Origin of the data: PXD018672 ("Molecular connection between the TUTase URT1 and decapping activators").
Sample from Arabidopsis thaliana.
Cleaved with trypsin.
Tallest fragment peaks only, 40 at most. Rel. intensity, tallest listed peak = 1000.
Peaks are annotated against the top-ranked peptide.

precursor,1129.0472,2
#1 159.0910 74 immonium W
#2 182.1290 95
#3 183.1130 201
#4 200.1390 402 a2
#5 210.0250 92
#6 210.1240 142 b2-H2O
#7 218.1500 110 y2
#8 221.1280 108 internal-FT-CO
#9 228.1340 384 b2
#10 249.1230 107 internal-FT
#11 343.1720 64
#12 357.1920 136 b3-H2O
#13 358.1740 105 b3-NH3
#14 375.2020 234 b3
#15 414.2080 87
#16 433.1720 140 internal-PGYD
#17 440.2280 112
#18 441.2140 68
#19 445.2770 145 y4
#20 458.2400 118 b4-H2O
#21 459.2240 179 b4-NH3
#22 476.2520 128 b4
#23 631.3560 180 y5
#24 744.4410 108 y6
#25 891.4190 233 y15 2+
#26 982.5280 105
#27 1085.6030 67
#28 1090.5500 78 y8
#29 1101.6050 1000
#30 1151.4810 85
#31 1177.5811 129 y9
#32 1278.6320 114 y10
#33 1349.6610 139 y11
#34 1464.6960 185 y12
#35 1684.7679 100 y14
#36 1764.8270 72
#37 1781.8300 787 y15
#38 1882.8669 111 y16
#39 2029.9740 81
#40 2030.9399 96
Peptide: QVFTPGYDATSC[Carbamidomethyl]WLWNLAK
Certainty: high, 90%
Also possible: n/a
Mods: carbamidomethylation on C12
Molecular formula: C105H149N25O29S
Error: +5.5 ppm
Matched intensity: 68%
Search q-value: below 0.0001
Order not fixed by the main ion series: Q1-V2, G6-Y7, C12-W13, N16-L17, A18-K19